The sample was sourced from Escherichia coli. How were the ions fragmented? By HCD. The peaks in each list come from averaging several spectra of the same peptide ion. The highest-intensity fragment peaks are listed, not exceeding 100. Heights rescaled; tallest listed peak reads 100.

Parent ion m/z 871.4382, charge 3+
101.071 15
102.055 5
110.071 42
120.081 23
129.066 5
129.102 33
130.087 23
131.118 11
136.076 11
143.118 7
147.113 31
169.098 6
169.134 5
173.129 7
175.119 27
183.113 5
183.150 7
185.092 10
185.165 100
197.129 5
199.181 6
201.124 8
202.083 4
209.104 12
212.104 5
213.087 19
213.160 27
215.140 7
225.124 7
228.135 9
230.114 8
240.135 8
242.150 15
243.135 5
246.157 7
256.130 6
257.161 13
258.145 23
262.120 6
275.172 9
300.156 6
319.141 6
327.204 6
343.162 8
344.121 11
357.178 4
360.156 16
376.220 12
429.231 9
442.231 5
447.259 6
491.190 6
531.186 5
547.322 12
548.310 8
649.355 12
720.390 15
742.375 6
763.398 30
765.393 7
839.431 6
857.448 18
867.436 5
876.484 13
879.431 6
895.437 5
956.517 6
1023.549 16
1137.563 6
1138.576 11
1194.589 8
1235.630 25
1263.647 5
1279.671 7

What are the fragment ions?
[(147.11, "y1 +K"), (275.17, "y2 +Q"), (376.22, "y3 +T"), (447.26, "y4 +A"), (548.31, "y5 +T"), (649.36, "y6 +T"), (720.39, "y7 +A"), (857.45, "y8 +H"), (429.23, "y8++"), (956.52, "y9 +V"), (213.16, "b2 +VI"), (327.20, "b3 +N"), (442.23, "b4 +D"), (1137.56, "b10"), (1194.59, "b11 +G"), (129.10, "y1-H2O"), (130.09, "y1-NH3"), (257.16, "y2-H2O"), (258.15, "y2-NH3"), (839.43, "y8-H2O"), (185.17, "a2"), (173.13, "internal TV-CO"), (183.11, "internal TV-H2O"), (201.12, "internal TV"), (209.10, "internal HA"), (212.10, "internal TQ-H2O"), (228.14, "internal IN"), (230.11, "internal TQ"), (262.12, "internal NF"), (319.14, "internal NFG"), (343.16, "internal IND"), (344.12, "internal NDN"), (491.19, "internal NDNF"), (101.07, "immonium Q"), (110.07, "immonium H"), (120.08, "immonium F")]

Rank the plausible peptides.
1. VINDNFGIIEGLM(ox)TTVHATTATQK, carrying a sodium ion in place of a proton (+21.982 Da) at an undetermined site, probability 0.99

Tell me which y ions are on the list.
y1, y2, y3, y4, y5, y6, y7, y8 and y9.

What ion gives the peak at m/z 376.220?
Assignment for m/z 376.220: y3, i.e. the last 3 residues (TQK), charge 1+.

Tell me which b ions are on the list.
b2, b3, b4, b10 and b11.